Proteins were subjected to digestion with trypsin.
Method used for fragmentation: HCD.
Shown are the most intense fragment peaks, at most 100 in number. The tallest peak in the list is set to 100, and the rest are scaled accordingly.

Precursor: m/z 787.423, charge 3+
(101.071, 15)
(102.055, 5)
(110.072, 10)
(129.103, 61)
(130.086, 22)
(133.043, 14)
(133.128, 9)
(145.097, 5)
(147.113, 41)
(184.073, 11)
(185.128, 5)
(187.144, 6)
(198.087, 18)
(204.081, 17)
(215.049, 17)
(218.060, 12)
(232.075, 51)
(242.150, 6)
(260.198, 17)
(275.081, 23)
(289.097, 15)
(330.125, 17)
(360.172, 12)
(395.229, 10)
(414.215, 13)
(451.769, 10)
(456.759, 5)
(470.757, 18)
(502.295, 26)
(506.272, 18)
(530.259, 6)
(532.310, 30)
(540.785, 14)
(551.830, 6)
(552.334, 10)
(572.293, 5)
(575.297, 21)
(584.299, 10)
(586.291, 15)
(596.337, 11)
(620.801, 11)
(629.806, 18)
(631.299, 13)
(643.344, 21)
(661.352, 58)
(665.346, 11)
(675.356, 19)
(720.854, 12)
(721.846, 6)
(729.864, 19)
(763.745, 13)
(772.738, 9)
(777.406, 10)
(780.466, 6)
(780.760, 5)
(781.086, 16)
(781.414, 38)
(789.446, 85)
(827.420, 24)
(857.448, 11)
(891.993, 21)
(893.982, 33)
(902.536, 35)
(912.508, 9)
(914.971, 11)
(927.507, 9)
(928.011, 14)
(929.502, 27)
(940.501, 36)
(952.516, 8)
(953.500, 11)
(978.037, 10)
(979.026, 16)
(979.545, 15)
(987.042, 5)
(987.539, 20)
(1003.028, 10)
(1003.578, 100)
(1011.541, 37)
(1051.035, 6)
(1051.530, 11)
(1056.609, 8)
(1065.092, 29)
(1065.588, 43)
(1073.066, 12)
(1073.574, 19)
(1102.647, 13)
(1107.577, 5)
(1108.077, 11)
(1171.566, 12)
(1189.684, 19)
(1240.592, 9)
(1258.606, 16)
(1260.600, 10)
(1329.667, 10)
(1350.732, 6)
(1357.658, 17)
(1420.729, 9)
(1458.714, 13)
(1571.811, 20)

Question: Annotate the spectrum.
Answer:
147.113  y1
260.198  y2
532.310  y5
661.352  y6
789.446  y7
395.229  y7 2+
902.536  y8
451.769  y8 2+
1003.578  y9
502.295  y9 2+
1102.647  y10
551.830  y10 2+
1189.684  y11
675.356  y12 2+
987.042  y18 2+
1065.092  y20 2+
763.745  y21 3+
232.075  b2
289.097  b3
631.299  b6
827.420  b8
414.215  b8 2+
940.501  b9
470.757  b9 2+
1011.541  b10
506.272  b10 2+
1171.566  b11
586.291  b11 2+
1258.606  b12
629.806  b12 2+
1357.658  b13
1458.714  b14
729.864  b14 2+
1571.811  b15
914.971  b17 2+
1051.035  b20 2+
1107.577  b21 2+
129.103  y1-H2O
130.086  y1-NH3
643.344  y6-H2O
978.037  y18-H2O 2+
1240.592  b12-H2O
620.801  b12-H2O 2+
720.854  b14-H2O 2+
777.406  b15-H2O 2+
204.081  a2
912.508  a9
781.414  precursor-H2O 3+
185.128  int(IA)
218.060  int(C[Carbamidomethyl]G)
242.150  int(QL)
101.071  imm. Q
102.055  imm. E
133.043  imm. C(cam)
1051.530  b20 2+ isotope
1065.588  y20 2+ isotope
1108.077  b21 2+ isotope

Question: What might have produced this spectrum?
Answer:
  AC[Carbamidomethyl]GVSRPVIAC[Carbamidomethyl]SVTIKEGSQLK | 99%